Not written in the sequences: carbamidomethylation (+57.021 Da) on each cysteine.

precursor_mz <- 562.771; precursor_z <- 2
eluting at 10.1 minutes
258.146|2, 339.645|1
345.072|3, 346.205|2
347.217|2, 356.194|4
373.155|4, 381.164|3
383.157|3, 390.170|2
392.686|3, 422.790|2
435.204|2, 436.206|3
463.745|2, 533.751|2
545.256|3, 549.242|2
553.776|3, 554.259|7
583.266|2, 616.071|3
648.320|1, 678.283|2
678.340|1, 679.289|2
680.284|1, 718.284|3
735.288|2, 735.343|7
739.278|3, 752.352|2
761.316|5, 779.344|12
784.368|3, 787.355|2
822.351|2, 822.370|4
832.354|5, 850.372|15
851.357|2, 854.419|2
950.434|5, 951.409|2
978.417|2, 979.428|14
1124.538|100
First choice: RDYNETAQK - 0.99
Modifications: none
Share of listed intensity explained: 68%
Protein match: LemA protein (CCNA_03568, A0A0H3CDF3)
Residues: 155-163
Taxon: Caulobacter vibrioides
Order not shown by the fragments: R1-Y3
Annotation:
y(3)+ +AQK: 346.205
b(3)+ +RDY: 435.204
b(4)+ +N: 549.242
b(5)+ +E: 678.283
b(5)++: 339.645
b(6)+ +T: 779.344
b(6)++: 390.170
b(7)+ +A: 850.372
b(8)+ +Q: 978.417
y(2)-NH3+: 258.146
y(8)-H2O+: 950.434
y(8)-NH3+: 951.409
b(6)-H2O+: 761.316
b(6)-H2O++: 381.164
b(7)-H2O+: 832.354
a(7)+: 822.370
precursor-H2O++: 553.776
precursor-NH3++: 554.259
precursor+: 1124.538

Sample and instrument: The sample under study is from Caulobacter vibrioides NA1000. Sample conditions: strain: NA1000; material: whole cells. The peptides come from proteins digested with trypsin. Data acquired on timsTOF Pro.